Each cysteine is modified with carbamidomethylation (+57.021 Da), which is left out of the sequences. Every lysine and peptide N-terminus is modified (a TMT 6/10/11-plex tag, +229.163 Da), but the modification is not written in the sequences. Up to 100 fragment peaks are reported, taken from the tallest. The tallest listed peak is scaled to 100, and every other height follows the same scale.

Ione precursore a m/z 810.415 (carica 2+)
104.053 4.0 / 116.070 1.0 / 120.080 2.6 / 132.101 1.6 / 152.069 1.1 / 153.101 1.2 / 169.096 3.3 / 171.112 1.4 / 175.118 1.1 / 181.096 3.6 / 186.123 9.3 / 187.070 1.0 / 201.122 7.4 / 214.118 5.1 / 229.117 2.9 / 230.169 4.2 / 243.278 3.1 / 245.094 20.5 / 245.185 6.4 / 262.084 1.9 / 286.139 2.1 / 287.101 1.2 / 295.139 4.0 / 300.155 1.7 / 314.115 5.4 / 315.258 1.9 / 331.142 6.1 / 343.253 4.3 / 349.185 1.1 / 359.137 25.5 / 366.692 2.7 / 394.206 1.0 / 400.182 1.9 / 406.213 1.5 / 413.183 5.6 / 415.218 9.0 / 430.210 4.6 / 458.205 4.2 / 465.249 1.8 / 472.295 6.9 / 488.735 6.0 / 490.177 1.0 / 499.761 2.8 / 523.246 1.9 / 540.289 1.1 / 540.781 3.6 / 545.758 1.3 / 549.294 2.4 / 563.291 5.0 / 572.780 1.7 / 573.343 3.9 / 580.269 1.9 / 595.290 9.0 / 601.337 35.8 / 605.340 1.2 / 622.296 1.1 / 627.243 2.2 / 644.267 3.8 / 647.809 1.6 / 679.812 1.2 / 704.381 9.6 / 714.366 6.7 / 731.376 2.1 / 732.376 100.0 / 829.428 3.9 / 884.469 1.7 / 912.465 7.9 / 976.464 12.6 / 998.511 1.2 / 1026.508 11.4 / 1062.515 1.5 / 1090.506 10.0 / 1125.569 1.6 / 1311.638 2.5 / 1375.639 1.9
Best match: IEEMPM[Oxidation]NVADLI [high, 99%]
Calculated monoisotopic mass: 1618.8149 Da
Backbone bonds with an ion: 9 of 11
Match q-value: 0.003
Protein match: RNA helicase (NEMVEDRAFT_v1g236625, A7RTJ5)
Location: 401-412
Species: Nematostella vectensis
Neutral mass: 1618.815 Da
Stretches of unproven order: V8-D10
Assigned peaks: 132.101 = y1; 245.185 = y2; 343.253 = b1; 472.295 = b2; 601.337 = b3; 732.376 = b4; 829.428 = b5; 976.464 = b6; 1090.506 = b7; 1375.639 = b10; 714.366 = b4-18; 912.465 = b6-64; 1026.508 = b7-64; 1125.569 = b8-64; 1311.638 = b10-64; 315.258 = a1; 573.343 = a3; 704.381 = a4; 1062.515 = a7; 171.112 = VA internal; 186.123 = NV-28 internal; 187.070 = AD internal; 201.122 = DL-28 internal; 214.118 = NV internal; 229.117 = DL internal; 245.094 = PM[Oxidation] internal; 262.084 = M[Oxidation]N internal; 286.139 = VAD internal; 300.155 = ADL internal; 359.137 = PM[Oxidation]N internal; 400.182 = NVAD internal; 458.205 = PM[Oxidation]NV internal; 490.177 = MPM[Oxidation]N internal; 644.267 = PM[Oxidation]NVAD internal; 104.053 = imm M; 230.169 = whole tag

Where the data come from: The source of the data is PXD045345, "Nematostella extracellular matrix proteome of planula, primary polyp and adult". Organism(s): Nematostella vectensis. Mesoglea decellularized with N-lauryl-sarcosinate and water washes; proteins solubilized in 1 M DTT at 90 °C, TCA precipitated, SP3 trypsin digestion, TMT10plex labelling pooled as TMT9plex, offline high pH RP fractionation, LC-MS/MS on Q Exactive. The digestion used trypsin. These spectra were measured on Q Exactive.